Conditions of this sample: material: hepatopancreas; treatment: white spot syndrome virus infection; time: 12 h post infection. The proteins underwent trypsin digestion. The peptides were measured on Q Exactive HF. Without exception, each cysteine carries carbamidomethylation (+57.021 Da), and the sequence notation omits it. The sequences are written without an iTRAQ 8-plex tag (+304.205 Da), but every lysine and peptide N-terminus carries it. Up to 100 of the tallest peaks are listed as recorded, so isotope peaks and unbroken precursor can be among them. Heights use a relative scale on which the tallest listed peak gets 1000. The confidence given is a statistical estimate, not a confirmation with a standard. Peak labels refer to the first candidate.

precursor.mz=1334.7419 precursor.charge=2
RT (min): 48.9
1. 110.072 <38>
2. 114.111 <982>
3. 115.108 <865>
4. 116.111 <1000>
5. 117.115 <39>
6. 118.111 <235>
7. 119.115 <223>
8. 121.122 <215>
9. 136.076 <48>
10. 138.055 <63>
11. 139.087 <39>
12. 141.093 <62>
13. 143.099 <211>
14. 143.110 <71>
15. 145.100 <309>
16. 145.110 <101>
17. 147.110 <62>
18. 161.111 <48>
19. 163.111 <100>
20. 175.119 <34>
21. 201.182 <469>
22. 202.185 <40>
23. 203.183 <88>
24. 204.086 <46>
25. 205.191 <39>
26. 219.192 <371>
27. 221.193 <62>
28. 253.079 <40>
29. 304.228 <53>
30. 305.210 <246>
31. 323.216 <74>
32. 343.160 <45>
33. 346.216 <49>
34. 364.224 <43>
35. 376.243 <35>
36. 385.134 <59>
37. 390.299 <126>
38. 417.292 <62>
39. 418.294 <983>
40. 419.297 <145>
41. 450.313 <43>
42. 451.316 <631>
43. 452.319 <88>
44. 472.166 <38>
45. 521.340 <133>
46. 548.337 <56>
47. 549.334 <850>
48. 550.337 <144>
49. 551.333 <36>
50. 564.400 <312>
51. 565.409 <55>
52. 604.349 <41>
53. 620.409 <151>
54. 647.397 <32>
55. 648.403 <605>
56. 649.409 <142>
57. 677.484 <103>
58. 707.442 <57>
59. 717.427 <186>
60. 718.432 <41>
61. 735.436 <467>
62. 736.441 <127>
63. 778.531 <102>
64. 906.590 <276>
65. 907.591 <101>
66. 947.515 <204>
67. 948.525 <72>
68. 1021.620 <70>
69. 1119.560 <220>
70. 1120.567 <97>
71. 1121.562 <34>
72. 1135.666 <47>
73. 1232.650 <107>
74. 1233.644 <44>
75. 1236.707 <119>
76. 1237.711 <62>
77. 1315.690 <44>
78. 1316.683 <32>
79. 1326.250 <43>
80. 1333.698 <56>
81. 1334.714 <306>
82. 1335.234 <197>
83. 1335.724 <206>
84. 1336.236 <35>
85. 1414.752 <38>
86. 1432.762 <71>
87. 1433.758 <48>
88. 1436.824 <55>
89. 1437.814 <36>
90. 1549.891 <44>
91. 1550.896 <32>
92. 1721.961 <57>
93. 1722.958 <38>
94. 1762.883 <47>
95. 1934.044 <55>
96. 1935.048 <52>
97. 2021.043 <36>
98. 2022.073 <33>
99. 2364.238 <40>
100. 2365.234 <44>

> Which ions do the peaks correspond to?
451.316,y1
564.400,y2
677.484,y3
778.531,y4
906.590,y6
1021.620,y7
1135.666,y8
1236.707,y9
1436.824,y11
1549.891,y12
1721.961,y14
1934.044,y16
2021.043,y17
418.294,b1
549.334,b2
648.403,b3
735.436,b4
947.515,b6
1119.560,b8
1232.650,b9
1432.762,b11
1762.883,b14
717.427,b4-18
1315.690,b10-18
1414.752,b11-18
390.299,a1
521.340,a2
620.409,a3
707.442,a4
385.134,int. PDGD
305.210,whole tag
114.111,tag reporter
115.108,tag reporter
116.111,tag reporter
117.115,tag reporter
118.111,tag reporter
119.115,tag reporter
121.122,tag reporter
419.297,b1+i
452.319,y1+i
550.337,b2+i
649.409,b3+i
718.432,b4-18+i
736.441,b4+i
907.591,y6+i
948.525,b6+i
1120.567,b8+i
1121.562,b8+2i
1233.644,b9+i
1237.711,y9+i
1316.683,b10-18+i
1433.758,b11+i
1550.896,y12+i
1722.958,y14+i
1935.048,y16+i

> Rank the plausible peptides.
LMVSPDGDITVTNDGATILK, 99%

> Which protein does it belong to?
T-complex protein 1 subunit epsilon (C7M84_020923, A0A3R7P4W6), residues 60 to 79.

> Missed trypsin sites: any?
No, none.